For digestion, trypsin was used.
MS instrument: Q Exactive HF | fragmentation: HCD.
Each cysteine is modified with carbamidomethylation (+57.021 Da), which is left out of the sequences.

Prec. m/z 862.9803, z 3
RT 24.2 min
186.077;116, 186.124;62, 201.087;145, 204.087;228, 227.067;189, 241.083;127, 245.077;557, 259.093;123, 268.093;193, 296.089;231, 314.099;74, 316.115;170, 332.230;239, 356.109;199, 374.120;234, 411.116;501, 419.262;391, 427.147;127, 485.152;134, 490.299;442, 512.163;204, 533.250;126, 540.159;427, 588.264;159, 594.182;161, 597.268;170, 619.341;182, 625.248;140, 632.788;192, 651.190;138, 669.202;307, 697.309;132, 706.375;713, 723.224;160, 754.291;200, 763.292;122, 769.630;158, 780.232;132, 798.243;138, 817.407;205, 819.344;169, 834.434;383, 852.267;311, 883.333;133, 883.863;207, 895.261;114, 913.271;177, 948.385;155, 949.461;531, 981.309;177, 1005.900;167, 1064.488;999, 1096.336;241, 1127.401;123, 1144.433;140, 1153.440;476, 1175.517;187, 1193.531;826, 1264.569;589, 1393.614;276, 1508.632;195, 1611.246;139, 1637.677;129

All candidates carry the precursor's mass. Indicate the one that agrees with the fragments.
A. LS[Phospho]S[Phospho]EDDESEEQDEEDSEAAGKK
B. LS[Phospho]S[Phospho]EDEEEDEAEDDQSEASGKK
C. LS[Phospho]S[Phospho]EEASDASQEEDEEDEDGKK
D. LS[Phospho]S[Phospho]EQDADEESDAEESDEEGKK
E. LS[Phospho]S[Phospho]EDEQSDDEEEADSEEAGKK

Choose B, LS[Phospho]S[Phospho]EDEEEDEAEDDQSEASGKK. Matches (b and y ions) = 3 for A, 20 for B, 2 for C, 2 for D and 4 for E.

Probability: 0.99
Annotated peaks: 332.230 (y_3), 419.262 (y_4), 490.299 (y_5), 619.341 (y_6), 706.375 (y_7), 834.434 (y_8), 949.461 (y_9), 1064.488 (y_10), 1193.531 (y_11), 597.268 (y_11²⁺), 1264.569 (y_12), 632.788 (y_12²⁺), 1393.614 (y_13), 697.309 (y_13²⁺), 1508.632 (y_14), 1637.677 (y_15), 819.344 (y_15²⁺), 883.863 (y_16²⁺), 948.385 (y_17²⁺), 1005.900 (y_18²⁺), 817.407 (y_8-NH3), 1175.517 (y_11-H2O), 588.264 (y_11-H2O²⁺), 594.182 (b_5-H3PO4), 723.224 (b_6-H3PO4), 852.267 (b_7-H3PO4), 981.309 (b_8-H3PO4), 1096.336 (b_9-H3PO4), 186.124 (internal GK), 201.087 (internal EA), 227.067 (internal ED-H2O), 241.083 (internal EE-H2O), 245.077 (internal ED), 259.093 (internal EE), 316.115 (internal DEA), 356.109 (internal EDE-H2O), 374.120 (internal EDE)